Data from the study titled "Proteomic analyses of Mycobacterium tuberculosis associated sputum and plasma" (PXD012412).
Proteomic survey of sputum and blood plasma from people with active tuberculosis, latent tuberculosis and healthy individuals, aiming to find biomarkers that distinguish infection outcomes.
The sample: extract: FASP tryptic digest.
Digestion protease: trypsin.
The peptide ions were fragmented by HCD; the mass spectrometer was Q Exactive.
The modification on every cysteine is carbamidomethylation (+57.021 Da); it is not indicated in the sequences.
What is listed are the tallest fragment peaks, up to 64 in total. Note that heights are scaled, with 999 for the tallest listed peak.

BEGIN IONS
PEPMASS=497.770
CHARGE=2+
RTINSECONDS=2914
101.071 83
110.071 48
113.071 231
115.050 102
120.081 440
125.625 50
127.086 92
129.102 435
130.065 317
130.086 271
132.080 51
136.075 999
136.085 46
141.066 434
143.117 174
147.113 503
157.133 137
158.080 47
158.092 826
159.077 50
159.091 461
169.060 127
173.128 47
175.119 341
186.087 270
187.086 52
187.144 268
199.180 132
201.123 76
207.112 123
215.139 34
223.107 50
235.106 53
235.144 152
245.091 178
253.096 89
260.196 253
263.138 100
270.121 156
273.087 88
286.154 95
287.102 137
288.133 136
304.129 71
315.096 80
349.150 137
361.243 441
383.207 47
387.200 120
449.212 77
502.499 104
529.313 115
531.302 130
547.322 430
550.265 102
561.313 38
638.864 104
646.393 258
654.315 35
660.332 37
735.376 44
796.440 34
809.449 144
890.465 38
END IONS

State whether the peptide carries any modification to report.
No reportable modification.

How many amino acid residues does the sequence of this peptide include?
It has 8 residues.

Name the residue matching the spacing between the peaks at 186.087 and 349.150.
The separation is 163.063, consistent with tyrosine (Y) at residue mass 163.063.

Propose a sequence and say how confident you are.
NAYVWTLK [0.99]

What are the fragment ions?
129.102 → y1-H2O
130.086 → y1-NH3
136.075 → Y immonium
147.113 → y1
158.092 → a2
159.091 → W immonium
169.060 → b2-NH3
186.087 → b2
187.144 → internal-TL-CO
207.112 → internal-AY-CO
215.139 → internal-TL
235.106 → internal-AY
235.144 → internal-YV-CO
260.196 → y2
263.138 → internal-YV
270.121 → internal-WT-H2O
286.154 → internal-VW
288.133 → internal-WT
349.150 → b3
361.243 → y3
387.200 → internal-VWT
529.313 → y4-H2O
547.322 → y4
550.265 → internal-YVWT
646.393 → y5
809.449 → y6

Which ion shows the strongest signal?
The ion observed at m/z 136.075 is Y immonium. It represents the immonium ion of tyrosine.

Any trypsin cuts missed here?
Zero.

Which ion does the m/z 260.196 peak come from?
m/z 260.196 corresponds to y2, i.e. the last 2 residues (LK), charge 1+.

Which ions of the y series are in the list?
y1, y2, y3, y4, y5 and y6.